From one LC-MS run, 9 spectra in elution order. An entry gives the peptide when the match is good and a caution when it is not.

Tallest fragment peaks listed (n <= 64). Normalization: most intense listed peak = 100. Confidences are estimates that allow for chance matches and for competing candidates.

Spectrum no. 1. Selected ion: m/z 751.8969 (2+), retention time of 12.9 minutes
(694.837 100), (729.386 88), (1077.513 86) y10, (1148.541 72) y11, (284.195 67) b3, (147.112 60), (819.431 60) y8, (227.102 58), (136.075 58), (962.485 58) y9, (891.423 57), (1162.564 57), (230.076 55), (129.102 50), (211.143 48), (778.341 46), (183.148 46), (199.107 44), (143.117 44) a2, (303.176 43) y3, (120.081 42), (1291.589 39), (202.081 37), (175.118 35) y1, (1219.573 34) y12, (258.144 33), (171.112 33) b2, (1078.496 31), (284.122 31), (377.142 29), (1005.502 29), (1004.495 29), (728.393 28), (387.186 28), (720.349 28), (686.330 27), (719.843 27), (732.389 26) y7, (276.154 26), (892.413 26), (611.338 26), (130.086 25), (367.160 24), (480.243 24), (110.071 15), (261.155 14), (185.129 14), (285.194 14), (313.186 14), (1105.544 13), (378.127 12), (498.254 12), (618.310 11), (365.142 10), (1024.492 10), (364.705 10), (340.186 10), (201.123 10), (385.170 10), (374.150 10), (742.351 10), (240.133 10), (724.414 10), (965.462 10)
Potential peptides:
  GILAADE[Methyl]STNTIGAR: 90%
Share of listed intensity explained: 26%
Order not shown by the fragments: G1-I2, T9-I12, G13-A14

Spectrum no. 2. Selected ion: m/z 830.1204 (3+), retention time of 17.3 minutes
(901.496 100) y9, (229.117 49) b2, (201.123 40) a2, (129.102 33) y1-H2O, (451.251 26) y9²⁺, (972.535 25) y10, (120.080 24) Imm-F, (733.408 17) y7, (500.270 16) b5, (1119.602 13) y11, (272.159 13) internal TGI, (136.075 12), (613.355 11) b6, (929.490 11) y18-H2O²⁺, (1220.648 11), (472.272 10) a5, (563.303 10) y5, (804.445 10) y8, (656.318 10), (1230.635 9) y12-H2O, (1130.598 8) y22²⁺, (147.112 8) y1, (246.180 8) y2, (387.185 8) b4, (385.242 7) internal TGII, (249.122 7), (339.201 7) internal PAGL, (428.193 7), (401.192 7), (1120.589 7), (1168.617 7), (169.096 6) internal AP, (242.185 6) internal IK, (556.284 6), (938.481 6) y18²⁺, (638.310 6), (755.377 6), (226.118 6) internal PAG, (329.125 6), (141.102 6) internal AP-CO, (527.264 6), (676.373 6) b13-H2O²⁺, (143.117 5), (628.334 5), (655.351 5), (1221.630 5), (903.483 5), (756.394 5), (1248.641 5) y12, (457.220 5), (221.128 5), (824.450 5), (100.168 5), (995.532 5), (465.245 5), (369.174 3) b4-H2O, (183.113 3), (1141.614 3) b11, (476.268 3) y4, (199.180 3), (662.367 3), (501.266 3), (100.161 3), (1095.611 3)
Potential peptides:
  VETGIIKPGM[Oxidation]VVT[Formyl]FAPAGLSTEVK: 85%
Share of listed intensity explained: 74%
Order not shown by the fragments: V1-E2, T3-G4, K7-V11, G18-L19, T21-E22

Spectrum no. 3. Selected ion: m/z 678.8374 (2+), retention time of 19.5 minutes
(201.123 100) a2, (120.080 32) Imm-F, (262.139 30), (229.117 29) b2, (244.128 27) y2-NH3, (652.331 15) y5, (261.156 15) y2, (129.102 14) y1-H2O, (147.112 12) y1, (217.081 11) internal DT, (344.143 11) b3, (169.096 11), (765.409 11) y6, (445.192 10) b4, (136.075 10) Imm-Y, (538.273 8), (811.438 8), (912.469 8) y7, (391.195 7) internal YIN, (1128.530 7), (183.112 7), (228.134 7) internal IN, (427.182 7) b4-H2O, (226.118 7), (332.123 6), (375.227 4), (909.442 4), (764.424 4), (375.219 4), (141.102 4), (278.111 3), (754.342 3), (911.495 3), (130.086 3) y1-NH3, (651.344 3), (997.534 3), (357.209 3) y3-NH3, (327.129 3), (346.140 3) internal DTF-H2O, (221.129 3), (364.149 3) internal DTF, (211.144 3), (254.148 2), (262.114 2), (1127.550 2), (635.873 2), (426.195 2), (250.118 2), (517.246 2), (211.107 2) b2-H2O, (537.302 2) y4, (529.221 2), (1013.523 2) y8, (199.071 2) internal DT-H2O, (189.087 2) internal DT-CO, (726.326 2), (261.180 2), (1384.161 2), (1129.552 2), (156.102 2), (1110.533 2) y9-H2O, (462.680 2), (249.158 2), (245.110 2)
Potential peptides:
  DLDTFIN[Deamidated]YINK: 60%
  DLDTFINYIN[Deamidated]K: 35%
The peaks do not settle the modification site.

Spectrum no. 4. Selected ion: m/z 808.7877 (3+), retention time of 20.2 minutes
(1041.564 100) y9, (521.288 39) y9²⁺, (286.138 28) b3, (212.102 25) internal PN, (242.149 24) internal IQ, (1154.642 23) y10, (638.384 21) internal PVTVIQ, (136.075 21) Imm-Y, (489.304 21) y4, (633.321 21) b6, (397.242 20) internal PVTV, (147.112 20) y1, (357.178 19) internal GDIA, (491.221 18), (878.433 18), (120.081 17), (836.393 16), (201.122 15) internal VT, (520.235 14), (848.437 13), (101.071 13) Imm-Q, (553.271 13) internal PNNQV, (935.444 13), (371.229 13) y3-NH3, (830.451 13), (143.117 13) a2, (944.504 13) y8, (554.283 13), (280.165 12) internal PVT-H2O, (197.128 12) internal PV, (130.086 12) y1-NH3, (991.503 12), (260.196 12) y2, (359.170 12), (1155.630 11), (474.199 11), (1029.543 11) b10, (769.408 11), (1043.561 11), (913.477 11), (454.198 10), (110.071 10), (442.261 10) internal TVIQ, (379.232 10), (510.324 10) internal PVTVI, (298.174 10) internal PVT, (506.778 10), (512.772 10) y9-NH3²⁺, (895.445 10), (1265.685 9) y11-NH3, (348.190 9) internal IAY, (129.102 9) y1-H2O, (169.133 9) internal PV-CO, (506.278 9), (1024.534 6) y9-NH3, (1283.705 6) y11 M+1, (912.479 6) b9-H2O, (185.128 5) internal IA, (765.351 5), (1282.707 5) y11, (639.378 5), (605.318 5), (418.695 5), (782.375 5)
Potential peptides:
  IGDIAYPVTVIQLPNNQVTQIK: 90%
Share of listed intensity explained: 68%
Order not shown by the fragments: I1-D3, I4-Y6, P7-V10, N15-V18, T19-Q20

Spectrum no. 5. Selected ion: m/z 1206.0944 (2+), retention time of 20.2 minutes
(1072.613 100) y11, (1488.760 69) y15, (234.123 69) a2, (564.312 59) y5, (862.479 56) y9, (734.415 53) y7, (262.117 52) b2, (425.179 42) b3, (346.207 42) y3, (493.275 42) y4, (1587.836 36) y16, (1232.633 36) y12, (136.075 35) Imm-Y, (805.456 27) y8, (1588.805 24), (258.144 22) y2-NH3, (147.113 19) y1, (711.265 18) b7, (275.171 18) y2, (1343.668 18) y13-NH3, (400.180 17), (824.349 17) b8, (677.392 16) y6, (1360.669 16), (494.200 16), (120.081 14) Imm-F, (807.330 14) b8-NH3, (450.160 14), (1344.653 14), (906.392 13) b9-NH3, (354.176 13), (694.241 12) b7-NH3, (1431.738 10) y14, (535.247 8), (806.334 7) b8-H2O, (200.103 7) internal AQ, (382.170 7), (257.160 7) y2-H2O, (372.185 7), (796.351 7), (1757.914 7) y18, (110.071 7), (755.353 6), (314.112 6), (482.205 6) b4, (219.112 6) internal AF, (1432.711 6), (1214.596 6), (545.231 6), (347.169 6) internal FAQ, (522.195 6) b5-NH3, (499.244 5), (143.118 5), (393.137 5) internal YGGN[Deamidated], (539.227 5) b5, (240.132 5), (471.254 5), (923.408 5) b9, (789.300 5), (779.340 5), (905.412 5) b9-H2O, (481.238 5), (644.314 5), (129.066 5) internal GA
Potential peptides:
  NFYGGN[Deamidated]GIVGAQC[Carbamidomethyl]PLGAGIAFAQK: 90%
Share of listed intensity explained: 82%
Order not shown by the fragments: N1-F2, A11-Q12, P14-L15

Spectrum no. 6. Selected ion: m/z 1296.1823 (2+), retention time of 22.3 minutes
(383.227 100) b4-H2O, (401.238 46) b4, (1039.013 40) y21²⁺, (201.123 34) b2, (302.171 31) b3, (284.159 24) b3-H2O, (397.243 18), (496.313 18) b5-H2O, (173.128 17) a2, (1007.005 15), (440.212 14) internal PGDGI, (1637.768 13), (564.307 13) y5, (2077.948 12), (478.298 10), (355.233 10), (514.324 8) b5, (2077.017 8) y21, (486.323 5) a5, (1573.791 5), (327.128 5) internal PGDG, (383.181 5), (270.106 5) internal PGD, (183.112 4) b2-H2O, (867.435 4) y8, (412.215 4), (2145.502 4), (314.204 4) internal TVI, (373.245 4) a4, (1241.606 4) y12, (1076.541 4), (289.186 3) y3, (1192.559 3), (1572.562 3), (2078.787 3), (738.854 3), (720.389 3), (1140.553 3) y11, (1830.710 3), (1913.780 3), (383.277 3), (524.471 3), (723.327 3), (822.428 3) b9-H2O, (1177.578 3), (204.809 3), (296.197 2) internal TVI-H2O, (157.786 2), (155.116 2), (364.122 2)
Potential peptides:
  TVTVIPGDGIGPEITSSVM[Oxidation]GVFQAAK with an M+1 precursor: 90%
Share of listed intensity explained: 74%
Order not shown by the fragments: T1-V2, P6-I14, S16-V18, M19-V21, F22-Q23, A24-K26

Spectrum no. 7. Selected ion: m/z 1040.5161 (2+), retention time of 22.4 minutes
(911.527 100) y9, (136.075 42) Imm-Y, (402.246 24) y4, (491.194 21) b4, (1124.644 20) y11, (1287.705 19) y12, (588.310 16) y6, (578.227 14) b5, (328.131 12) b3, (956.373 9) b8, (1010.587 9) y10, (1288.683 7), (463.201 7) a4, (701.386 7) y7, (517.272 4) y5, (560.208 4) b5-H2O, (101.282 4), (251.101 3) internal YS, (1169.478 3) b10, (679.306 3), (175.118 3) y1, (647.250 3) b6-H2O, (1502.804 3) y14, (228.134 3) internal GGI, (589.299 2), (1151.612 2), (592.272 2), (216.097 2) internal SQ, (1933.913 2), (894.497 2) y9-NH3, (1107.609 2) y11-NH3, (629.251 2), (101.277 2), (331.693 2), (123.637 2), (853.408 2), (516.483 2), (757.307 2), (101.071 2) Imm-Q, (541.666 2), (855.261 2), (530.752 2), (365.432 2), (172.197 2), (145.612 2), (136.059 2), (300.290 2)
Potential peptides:
  C[Pyro-carbamidomethyl]ALYSSQYNVPIIADGGIR: 70%

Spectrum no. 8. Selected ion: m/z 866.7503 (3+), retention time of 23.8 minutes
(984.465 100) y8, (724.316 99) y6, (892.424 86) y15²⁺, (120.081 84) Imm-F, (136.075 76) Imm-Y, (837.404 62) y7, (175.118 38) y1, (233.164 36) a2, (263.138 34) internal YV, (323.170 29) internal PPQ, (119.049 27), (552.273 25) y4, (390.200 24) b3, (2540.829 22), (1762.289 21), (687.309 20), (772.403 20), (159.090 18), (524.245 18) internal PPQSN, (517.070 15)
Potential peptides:
  LFEYGGFPPQSNYLFLGDYVDR with an M+1 precursor: 90%
Share of listed intensity explained: 83%
Order not shown by the fragments: L1-E3, Y4-F7, P8-L14, G17-D18, Y19-D21

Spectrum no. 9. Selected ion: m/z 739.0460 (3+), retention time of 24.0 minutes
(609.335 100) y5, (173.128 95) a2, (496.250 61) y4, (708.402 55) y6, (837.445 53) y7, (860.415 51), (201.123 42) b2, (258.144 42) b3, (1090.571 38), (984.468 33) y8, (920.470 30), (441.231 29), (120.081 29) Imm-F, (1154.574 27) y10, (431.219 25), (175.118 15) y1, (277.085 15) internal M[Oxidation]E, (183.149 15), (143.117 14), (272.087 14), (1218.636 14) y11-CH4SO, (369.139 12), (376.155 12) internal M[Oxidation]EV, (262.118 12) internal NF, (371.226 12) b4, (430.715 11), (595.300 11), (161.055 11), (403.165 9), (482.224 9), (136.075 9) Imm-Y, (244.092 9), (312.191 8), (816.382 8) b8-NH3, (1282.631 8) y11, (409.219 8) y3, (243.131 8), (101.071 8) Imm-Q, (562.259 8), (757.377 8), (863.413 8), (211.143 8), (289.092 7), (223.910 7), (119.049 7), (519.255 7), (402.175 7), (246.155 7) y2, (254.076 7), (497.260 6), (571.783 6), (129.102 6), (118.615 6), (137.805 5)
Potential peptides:
  SIGLSNFNVQGLM[Oxidation]EVLSYAR with an M+1 precursor: 99%
Share of listed intensity explained: 62%
Order not shown by the fragments: S1-I2, S5-V9, G11-L12

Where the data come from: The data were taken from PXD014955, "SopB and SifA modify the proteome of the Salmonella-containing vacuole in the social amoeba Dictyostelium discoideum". The study's record names Dictyostelium discoideum and Salmonella enterica subsp. enterica serovar Typhimurium str. 14028S. The study asks how the Salmonella Typhimurium effectors SopB and SifA remodel the Salmonella-containing vacuole in the amoeba Dictyostelium discoideum. Fractions enriched in the vacuoles were isolated from amoebae infected with wild-type, sopB or sifA bacteria and analysed by gel-fractionated shotgun proteomics. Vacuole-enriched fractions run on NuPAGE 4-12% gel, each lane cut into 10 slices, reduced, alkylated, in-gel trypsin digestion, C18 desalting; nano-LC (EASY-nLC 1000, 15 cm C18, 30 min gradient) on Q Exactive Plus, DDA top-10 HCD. Sample conditions: fraction: gel slice 7. The peptides come from proteins digested with trypsin. Fragmentation was carried out by HCD.